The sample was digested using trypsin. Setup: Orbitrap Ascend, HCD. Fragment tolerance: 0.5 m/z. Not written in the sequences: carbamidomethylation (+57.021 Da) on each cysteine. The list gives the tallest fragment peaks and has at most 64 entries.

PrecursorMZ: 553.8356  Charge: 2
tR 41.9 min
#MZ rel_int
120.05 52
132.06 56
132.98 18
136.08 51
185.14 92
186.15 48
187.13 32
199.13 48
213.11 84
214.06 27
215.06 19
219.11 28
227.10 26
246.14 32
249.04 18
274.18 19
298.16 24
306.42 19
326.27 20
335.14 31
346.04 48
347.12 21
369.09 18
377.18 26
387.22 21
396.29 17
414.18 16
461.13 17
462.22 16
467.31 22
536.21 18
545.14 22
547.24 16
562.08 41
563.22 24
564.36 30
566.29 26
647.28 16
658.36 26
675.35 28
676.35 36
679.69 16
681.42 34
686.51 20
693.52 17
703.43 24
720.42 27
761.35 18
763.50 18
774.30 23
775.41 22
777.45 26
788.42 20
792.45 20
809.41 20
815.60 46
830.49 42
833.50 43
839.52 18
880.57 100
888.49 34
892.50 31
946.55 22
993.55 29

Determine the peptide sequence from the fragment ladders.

The neutral mass calculated from the precursor m/z 553.8356 and charge 2+ is 1105.657 Da.

y ladder from the C-terminus, baseline water + proton = 19.018:
y(n) 396.29: +377.27 = a stretch of undetermined residues
y(n) 467.31: +71.02 = A
y(n) 566.29: +98.98 = V
y(n) 681.42: +115.13 = D
y(n) 809.41: +127.99 = K/Q
y(n) 880.57: +71.16 = A
y(n) 993.55: +112.98 = L/I
Interval from the last y ion to the full peptide (MH+): 113.11 = L/I

b-ion ladder, read starting at the N-terminus, from a single proton (1.007):
b2 227.10: +226.09 = a gap that fits E + P, or L/I + L/I (order open)
b3 298.16: +71.06 = A
b(n) 839.52: +541.36 = a stretch of undetermined residues
Interval from the last b ion to the full peptide (MH+ less H2O): 249.13 = a stretch of undetermined residues

Across the two ladders, b 839.52 to the complement of y 396.29: 128.14 = K/Q

What the steps support is LLA(K/Q)DVA(K/Q)[249.13]; they leave the rest open. I and L are not distinguished.

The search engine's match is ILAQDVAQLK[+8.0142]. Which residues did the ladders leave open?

249.13: LK[+8.0142], 249.193 by calculation
Its calculated mass is 1105.659 Da, and the precursor gives 1105.657.

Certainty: secure, 99%
Assignments: y8 880.57, a2 199.13, y6 681.42, y9 993.55, b2 227.10, y5 566.29, b3 298.16, p-H2O^2 545.14, y4 467.31, y7-NH3 792.45, y7 809.41, b8 839.52, y3 396.29, b7-H2O 693.52